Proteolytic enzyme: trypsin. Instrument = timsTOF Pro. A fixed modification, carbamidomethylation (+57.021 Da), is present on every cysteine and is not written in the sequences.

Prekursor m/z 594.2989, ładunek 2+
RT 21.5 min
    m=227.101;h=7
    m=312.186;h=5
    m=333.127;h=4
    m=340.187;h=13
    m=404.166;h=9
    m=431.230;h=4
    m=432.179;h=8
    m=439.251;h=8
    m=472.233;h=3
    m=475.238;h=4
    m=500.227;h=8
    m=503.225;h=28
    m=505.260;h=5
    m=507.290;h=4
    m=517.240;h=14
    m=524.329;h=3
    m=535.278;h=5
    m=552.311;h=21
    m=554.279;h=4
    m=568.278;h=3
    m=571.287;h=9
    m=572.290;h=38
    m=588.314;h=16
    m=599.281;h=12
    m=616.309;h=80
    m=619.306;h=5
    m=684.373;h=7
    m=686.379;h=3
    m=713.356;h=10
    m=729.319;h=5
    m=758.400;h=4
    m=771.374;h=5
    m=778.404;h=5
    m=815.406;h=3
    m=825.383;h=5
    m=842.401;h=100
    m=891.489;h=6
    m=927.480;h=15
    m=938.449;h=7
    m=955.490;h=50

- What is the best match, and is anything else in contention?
  VM(ox)GQALPELVD
ID confidence: secure, 99%

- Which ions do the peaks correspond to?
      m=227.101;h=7 [int(PE)]
    m=312.186;h=5 [?]
    m=333.127;h=4 [?]
    m=340.187;h=13 [int(LPE)]
    m=404.166;h=9 [?]
    m=431.230;h=4 [?]
    m=432.179;h=8 [?]
    m=439.251;h=8 [int(PELV)]
    m=472.233;h=3 [?]
    m=475.238;h=4 [y4]
    m=500.227;h=8 [?]
    m=503.225;h=28 [b5]
    m=505.260;h=5 [?]
    m=507.290;h=4 [?]
    m=517.240;h=14 [?]
    m=524.329;h=3 [?]
    m=535.278;h=5 [?]
    m=552.311;h=21 [b6-CH4SO]
    m=554.279;h=4 [y5-H2O]
    m=568.278;h=3 [?]
    m=571.287;h=9 [?]
    m=572.290;h=38 [y5]
    m=588.314;h=16 [a6]
    m=599.281;h=12 [b6-NH3]
    m=616.309;h=80 [b6]
    m=619.306;h=5 [?]
    m=684.373;h=7 [?]
    m=686.379;h=3 [?]
    m=713.356;h=10 [b7]
    m=729.319;h=5 [?]
    m=758.400;h=4 [?]
    m=771.374;h=5 [?]
    m=778.404;h=5 [b8-CH4SO]
    m=815.406;h=3 [?]
    m=825.383;h=5 [b8-NH3]
    m=842.401;h=100 [b8]
    m=891.489;h=6 [b9-CH4SO]
    m=927.480;h=15 [?]
    m=938.449;h=7 [?]
    m=955.490;h=50 [b9]

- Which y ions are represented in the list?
  y4 and y5.

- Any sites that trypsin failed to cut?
  No site was missed.